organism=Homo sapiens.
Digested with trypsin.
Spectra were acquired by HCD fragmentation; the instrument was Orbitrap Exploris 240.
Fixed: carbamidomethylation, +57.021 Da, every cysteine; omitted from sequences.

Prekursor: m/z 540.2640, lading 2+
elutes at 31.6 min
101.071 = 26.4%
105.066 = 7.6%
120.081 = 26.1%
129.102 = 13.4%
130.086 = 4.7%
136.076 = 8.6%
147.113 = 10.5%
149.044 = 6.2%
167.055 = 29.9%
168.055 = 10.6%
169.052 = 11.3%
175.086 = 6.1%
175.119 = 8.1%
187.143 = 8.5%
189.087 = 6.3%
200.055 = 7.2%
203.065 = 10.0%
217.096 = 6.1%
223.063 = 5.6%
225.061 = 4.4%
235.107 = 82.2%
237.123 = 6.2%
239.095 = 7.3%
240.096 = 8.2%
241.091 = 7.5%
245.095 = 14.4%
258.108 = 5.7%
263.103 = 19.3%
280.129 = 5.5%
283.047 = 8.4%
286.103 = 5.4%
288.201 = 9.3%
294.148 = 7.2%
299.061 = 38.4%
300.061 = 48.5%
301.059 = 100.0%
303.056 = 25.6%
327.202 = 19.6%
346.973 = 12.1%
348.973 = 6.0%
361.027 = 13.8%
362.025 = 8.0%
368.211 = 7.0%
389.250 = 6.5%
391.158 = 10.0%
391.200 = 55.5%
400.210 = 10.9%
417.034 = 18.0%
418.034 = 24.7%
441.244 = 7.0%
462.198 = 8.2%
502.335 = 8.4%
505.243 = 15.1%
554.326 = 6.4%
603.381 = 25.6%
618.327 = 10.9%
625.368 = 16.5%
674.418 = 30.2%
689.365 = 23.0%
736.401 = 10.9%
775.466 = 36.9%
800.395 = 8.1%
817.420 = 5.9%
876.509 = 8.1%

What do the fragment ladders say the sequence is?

The 2+ precursor ion, m/z 540.2640, has neutral mass 1078.513 Da.

y series, reading in from the C-terminus, initial value water plus a proton (19.018):
y1 147.113: +128.095 = K
y2 294.148: +147.035 = M(+15.99)
y3 391.200: +97.052 = P
y4 505.243: +114.043 = N
y5 618.327: +113.084 = L/I
y6 689.365: +71.038 = A
y7 817.420: +128.055 = Q
Subtract the last y ion from the whole peptide (MH+): 262.10 = a gap that fits D + F, or M + M (order open)

The b-ion series, read from the N-terminus, with a start of 1.007 (one proton):
b2 263.103: +262.096 = a gap that fits D + F, or M + M (order open)
b3 391.158: +128.055 = Q
b4 462.198: +71.040 = A

So far the sequence reads <gap 262.096>QALNPM[Oxidation]K, with masses in place of the unread parts. Read L as L or I.

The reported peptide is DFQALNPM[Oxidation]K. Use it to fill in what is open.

262.096 = DF (calculated 262.095)
Peptide mass: 1078.512 Da (calculated).

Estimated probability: 99%
Fragment assignments: 235.107 a2+, 391.200 y3+, 101.071 imm(Q), 120.081 imm(F), 689.365 y6+, 327.202 y3-CH4SO+, 263.103 b2+, 625.368 y6-CH4SO+, 505.243 y4+, 245.095 b2-H2O+, 129.102 y1-H2O+, 618.327 y5+, 147.113 y1+, 391.158 b3+, 462.198 b4+, 800.395 y7-NH3+, 294.148 y2+, 441.244 y4-CH4SO+, 554.326 y5-CH4SO+, 817.420 y7+, 130.086 y1-NH3+